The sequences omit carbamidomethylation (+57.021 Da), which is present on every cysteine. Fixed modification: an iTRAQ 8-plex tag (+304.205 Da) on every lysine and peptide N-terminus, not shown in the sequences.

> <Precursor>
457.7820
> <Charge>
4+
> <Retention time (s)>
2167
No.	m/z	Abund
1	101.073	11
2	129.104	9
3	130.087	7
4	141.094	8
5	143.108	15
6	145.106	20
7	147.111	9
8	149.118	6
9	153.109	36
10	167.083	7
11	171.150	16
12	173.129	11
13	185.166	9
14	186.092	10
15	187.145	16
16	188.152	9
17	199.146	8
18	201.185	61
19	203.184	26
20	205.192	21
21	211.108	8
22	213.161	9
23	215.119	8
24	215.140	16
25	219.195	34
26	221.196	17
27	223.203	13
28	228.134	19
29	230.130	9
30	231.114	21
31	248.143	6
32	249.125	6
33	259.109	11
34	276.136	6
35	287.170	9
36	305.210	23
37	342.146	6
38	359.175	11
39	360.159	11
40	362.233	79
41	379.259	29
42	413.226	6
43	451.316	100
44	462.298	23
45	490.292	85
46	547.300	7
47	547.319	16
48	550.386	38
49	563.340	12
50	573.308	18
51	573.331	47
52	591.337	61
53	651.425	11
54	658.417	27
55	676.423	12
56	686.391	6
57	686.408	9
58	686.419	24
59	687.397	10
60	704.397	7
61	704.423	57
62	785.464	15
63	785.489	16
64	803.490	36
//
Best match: GQTLVVQFTVK
Confidence: confident
Could also be: none found
Mods: only the fixed ones
Calculated mass: 1827.1079 Da
Matched intensity: 55%
Bond coverage: 8 of 10
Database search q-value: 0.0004
Protein's organism: Felis catus
Annotated peaks:
451.316: y1
490.292: b2
362.233: b1
591.337: b3
704.423: b4
573.331: b3-H2O
550.386: y2
803.490: b5
686.419: b4-H2O
305.210: whole tag
462.298: a2
231.114: internal FT-H2O
228.134: internal VQ
215.140: internal TL
187.145: internal TL-CO
676.423: a4
563.340: a3
651.425: y3
687.397: b4-NH3
185.166: internal LV-CO
213.161: internal LV
249.125: internal FT
276.136: internal QF

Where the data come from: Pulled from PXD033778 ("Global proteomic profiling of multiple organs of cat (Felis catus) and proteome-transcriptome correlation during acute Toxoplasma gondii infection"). Material from Felis catus was analysed. Sample conditions: time: 7 days post-infection. Protein cleavage by trypsin. Measured on TripleTOF 5600.